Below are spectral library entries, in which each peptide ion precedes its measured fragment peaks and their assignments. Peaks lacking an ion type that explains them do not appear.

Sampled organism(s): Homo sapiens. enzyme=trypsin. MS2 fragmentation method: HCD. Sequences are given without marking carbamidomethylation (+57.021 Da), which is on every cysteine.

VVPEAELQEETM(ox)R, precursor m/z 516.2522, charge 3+
m/z 1122.51; i 15; id y9
m/z 922.42; i 12; id y7
m/z 809.35; i 23; id y6
m/z 792.32; i 5; id y6-17
m/z 745.35; i 12; id y6-64
m/z 681.29; i 51; id y5
m/z 674.81; i 17; id y11^2+
m/z 668.33; i 8; id int PEAELQ
m/z 665.80; i 5; id y11-18^2+
m/z 663.28; i 5; id y5-18
m/z 642.80; i 10; id y11-64^2+
m/z 625.31; i 9; id b6
m/z 617.29; i 41; id y5-64
m/z 552.25; i 32; id y4
m/z 540.27; i 27; id int PEAEL
m/z 488.25; i 21; id y4-64
m/z 427.18; i 61; id int PEAE
m/z 423.20; i 25; id y3
m/z 359.20; i 13; id y3-64
m/z 322.15; i 10; id y2
m/z 298.14; i 49; id int PEA
m/z 199.14; i 35; id b2
m/z 175.12; i 12; id y1
m/z 171.15; i 100; id a2
m/z 102.06; i 40; id E immonium
m/z 101.07; i 27; id Q immonium
Chance of being right: 99%

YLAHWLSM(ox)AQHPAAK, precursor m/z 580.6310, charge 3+
m/z 956.46; i 10; id y9
m/z 892.46; i 6; id y9-64
m/z 784.41; i 5; id b6
m/z 761.86; i 9; id b13^2+
m/z 732.36; i 12; id y13^2+
m/z 696.85; i 11; id y12^2+
m/z 671.32; i 10; id b5
m/z 628.31; i 15; id y11^2+
m/z 559.30; i 20; id precursor-64^3+
m/z 523.30; i 14; id y5
m/z 488.58; i 9; id y13^3+
m/z 478.74; i 10; id y9^2+
m/z 464.90; i 5; id y12^3+
m/z 386.24; i 42; id y4
m/z 277.15; i 19; id b2
m/z 249.16; i 51; id a2
m/z 243.13; i 26; id b4^2+
m/z 240.13; i 12; id int PAA
m/z 218.15; i 17; id y2
m/z 209.10; i 29; id int AH
m/z 201.12; i 22; id y2-17
m/z 159.09; i 13; id W immonium
m/z 147.11; i 71; id y1
m/z 136.08; i 100; id Y immonium
m/z 130.09; i 54; id y1-17
m/z 129.10; i 87; id y1-18
m/z 110.07; i 97; id H immonium
m/z 101.07; i 16; id Q immonium
Chance of being right: 99%

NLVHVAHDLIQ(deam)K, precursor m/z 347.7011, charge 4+
m/z 825.45; i 7; id y7
m/z 754.41; i 4; id y6
m/z 617.36; i 13; id y5
m/z 531.30; i 23; id y9^2+
m/z 502.33; i 8; id y4
m/z 491.76; i 4; id b9-17^2+
m/z 462.77; i 26; id y8^2+
m/z 413.23; i 15; id y7^2+
m/z 389.24; i 14; id y3
m/z 387.56; i 100; id y10^3+
m/z 377.71; i 12; id y6^2+
m/z 369.19; i 7; id y6-17^2+
m/z 354.53; i 56; id y9^3+
m/z 308.17; i 4; id int HVA
m/z 276.16; i 17; id y2
m/z 258.15; i 36; id y2-18
m/z 237.14; i 26; id int VH
m/z 209.14; i 11; id int VH-28
m/z 200.14; i 12; id a2
m/z 147.11; i 22; id y1
m/z 130.09; i 18; id y1-17
m/z 129.10; i 25; id y1-18
m/z 110.07; i 27; id H immonium
Chance of being right: 99%